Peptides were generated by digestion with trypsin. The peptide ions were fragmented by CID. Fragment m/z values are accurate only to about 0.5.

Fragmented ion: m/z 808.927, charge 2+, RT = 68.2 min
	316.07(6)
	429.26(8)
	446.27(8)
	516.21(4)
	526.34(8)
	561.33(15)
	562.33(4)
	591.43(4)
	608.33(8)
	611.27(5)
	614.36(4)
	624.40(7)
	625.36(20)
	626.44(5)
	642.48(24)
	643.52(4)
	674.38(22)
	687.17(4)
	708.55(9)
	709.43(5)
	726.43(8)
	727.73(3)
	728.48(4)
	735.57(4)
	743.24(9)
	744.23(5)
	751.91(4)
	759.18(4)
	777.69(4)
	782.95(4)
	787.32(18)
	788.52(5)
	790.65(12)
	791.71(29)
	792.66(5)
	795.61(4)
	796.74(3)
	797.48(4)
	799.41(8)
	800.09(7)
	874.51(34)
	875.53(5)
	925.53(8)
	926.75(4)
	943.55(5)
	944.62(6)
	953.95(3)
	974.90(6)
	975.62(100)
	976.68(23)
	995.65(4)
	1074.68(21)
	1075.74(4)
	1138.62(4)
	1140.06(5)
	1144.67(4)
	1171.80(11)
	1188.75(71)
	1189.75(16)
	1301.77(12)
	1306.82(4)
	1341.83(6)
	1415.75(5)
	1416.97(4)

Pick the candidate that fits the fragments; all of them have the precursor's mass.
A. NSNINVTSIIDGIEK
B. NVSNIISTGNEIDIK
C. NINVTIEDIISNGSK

A - NSNINVTSIIDGIEK.

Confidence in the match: 99%
Peak annotations: 316.07 -> b3, 429.26 -> b4, 446.27 -> y4, 526.34 -> b5-17, 561.33 -> y5, 562.33 -> y5 isotope, 614.36 -> a6, 624.40 -> b6-18, 625.36 -> b6-17, 626.44 -> b6-17 isotope, 642.48 -> b6 or y12-18^2+, 674.38 -> y6, 708.55 -> y13^2+, 726.43 -> b7-17, 751.91 -> y14^2+, 787.32 -> y7, 800.09 -> parent-18^2+, 874.51 -> y8, 875.53 -> y8 isotope, 925.53 -> b9-18, 943.55 -> b9, 975.62 -> y9, 976.68 -> y9 isotope, 1074.68 -> y10, 1075.74 -> y10 isotope, 1171.80 -> b11 or y11-17, 1188.75 -> y11, 1189.75 -> y11 isotope, 1301.77 -> y12, 1341.83 -> b13, 1415.75 -> y13